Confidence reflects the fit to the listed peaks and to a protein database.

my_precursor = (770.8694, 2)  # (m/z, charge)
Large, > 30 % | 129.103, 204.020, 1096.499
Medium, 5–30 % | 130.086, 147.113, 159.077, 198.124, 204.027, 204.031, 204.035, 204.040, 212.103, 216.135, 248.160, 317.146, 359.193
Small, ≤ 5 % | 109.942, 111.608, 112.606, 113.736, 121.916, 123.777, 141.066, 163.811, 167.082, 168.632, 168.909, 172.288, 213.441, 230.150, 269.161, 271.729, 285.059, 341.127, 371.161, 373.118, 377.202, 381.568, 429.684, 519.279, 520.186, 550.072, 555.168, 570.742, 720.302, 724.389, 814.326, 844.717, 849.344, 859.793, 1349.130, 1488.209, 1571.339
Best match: GTASKPC(cam)DFTVETK
ID confidence: 99%
Mods: carbamidomethylation on C7
Elemental formula: C65H105N17O24S
Calculated monoisotopic mass: 1539.7239 Da
Intensity explained: 54%
Backbone bonds with an ion: 7 of 13
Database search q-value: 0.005
Measured neutral mass: 1539.724 Da
Interpreted peaks: 129.103 -> y1-H2O | 130.086 -> y1-NH3 | 141.066 -> b2-H2O | 147.113 -> y1 | 159.077 -> b2 | 212.103 -> b3-H2O | 230.150 -> y2-H2O | 248.160 -> y2 | 317.146 -> b4 | 359.193 -> y3-H2O | 373.118 -> int. PC(cam)D | 377.202 -> y3 | 520.186 -> int. PC(cam)DF | 720.302 -> int. PC(cam)DFTV | 724.389 -> y6 | 1096.499 -> y9

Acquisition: Proteolysis: trypsin. Spectra were acquired on Q Exactive.